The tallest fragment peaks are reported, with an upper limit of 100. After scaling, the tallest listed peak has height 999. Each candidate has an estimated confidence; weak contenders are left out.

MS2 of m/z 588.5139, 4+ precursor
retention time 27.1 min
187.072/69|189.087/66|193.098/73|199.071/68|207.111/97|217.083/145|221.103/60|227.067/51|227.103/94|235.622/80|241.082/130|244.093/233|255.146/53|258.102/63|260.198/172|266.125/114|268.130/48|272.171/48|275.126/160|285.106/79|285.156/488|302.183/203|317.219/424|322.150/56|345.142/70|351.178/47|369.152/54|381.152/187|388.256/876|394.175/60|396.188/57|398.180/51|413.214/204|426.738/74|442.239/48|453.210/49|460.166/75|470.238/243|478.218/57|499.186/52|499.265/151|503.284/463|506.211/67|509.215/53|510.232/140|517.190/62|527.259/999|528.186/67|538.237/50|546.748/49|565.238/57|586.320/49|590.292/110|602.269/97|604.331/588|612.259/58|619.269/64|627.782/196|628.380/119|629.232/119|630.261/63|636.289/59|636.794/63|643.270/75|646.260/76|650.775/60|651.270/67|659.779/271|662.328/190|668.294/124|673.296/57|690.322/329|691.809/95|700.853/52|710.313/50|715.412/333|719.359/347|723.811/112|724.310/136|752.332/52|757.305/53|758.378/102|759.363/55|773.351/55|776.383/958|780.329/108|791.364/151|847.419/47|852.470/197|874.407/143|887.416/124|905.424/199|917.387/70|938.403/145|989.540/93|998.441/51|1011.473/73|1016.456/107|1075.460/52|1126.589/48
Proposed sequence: KDQGGYTM(cam)HQDQEGDTDAGLK (possible); else KDQGGYTMH(cam)QDQEGDTDAGLK (unlikely); else KD(cam)QGGYTMHQDQEGDTDAGLK (unlikely)
Same sequence; the site is what is uncertain.
Neutral mass: 2350.026 Da
Interpreted peaks, assuming the first: {"y8": 776.383, "y4": 388.256, "y6": 604.331, "y5": 503.284, "y3": 317.219, "y7": 719.359, "b11 2+": 659.779, "int(DAG)": 244.093, "y9": 905.424, "int(HQD)": 381.152, "y2": 260.198, "b8": 938.403, "b12 2+ isotope": 724.310, "y9-H2O": 887.416, "b12 2+": 723.811, "y10-NH3": 1016.456, "y8-H2O": 758.378, "b10 2+": 602.269, "b2-NH3": 227.103, "int(TDAG)": 345.142, "b11-NH3 2+": 651.270, "b11-H2O 2+": 650.775, "int(HQDQ)": 509.215, "b9": 1075.460, "b9 2+": 538.237, "y6-H2O": 586.320, "y7-H2O 2+": 351.178}

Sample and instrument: Species of origin: Homo sapiens. Sample details: material: postmortem brain; clinical group: dementia with Lewy bodies; treatment: pull-down with T18 anti-misfolded tau antibody. The proteins underwent trypsin digestion. Mass spectrometer Q Exactive, fragmentation HCD.